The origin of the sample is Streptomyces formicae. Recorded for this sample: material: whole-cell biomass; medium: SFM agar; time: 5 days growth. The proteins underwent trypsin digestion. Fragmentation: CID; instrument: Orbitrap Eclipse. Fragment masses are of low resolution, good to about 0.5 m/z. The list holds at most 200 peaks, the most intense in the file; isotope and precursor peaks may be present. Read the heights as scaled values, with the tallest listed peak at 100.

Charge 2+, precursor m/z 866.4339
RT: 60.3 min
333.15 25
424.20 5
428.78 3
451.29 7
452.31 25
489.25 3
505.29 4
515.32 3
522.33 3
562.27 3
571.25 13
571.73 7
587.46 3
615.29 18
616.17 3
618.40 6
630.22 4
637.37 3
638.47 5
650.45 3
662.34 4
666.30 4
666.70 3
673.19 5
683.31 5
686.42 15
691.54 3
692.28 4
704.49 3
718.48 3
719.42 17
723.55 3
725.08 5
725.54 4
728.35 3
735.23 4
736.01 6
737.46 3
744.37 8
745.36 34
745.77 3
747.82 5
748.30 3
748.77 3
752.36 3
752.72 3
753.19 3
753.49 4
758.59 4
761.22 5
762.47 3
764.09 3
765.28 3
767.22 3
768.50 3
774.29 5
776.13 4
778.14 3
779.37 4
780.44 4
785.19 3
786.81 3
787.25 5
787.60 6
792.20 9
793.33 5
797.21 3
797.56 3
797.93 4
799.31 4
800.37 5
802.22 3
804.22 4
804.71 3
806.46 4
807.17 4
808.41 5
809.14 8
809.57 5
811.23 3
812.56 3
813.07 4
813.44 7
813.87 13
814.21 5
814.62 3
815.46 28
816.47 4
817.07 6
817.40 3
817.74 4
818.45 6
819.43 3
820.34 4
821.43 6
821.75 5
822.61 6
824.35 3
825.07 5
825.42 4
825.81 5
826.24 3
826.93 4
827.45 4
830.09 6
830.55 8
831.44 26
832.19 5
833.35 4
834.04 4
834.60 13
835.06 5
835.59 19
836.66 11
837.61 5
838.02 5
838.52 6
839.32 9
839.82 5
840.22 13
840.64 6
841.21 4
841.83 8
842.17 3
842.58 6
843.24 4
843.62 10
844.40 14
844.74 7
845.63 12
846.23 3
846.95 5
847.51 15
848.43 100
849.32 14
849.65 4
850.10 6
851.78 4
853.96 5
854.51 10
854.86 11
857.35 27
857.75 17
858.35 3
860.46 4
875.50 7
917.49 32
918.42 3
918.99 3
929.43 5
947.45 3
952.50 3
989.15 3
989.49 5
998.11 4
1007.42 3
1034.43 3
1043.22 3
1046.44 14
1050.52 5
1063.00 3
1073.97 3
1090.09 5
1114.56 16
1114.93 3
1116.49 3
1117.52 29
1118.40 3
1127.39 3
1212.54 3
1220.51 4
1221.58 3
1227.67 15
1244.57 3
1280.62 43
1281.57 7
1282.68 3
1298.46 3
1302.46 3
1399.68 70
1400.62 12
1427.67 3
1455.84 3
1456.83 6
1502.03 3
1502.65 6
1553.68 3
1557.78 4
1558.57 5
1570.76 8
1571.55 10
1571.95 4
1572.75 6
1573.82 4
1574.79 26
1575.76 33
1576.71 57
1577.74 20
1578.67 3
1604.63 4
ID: [TMTpro]-FYAEGGGQIGDTGR
ID confidence: confident
Share of listed intensity explained: 28%
Protein match: Alanine--tRNA ligase (alaS, A0A291Q3J4)
Neutral mass: 1730.853 Da
Assignments:
333.15,y3
505.29,y5
618.40,y6
860.46,y9
917.49,y10
1046.44,y11
1117.52,y12
1280.62,y13
452.31,b1
615.29,b2
686.42,b3
815.46,b4
929.43,b6
1114.56,b8
1227.67,b9
1399.68,b11
1557.78,b13
728.35,y7-H2O
854.51,b5-H2O
587.46,a2
844.40,a5
857.35,prec-H2O^2
616.17,b2 iso1
816.47,b4 iso1
918.42,y10 iso1
1118.40,y12 iso1
1281.57,y13 iso1
1400.62,b11 iso1